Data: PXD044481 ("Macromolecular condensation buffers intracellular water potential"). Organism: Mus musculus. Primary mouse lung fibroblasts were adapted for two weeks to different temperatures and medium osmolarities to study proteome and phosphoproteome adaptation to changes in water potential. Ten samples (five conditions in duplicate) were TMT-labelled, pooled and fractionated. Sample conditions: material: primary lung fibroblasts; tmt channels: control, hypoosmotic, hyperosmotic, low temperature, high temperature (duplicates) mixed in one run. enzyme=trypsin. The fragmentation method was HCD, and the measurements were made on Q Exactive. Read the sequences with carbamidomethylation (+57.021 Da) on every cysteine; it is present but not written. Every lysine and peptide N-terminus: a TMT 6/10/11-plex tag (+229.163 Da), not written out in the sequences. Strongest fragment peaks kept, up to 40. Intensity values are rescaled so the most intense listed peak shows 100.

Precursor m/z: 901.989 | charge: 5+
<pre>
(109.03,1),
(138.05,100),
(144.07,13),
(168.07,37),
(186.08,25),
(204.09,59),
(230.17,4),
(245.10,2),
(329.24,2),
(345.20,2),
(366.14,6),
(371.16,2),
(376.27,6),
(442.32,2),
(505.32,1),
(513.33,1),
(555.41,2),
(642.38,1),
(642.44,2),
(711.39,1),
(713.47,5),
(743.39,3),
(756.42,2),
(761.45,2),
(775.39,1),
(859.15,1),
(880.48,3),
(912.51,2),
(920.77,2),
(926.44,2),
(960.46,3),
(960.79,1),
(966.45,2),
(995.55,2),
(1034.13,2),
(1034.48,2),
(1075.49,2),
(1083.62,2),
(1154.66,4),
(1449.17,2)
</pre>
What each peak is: -
Suggested sequence: not identified
Neutral mass: 4504.909 Da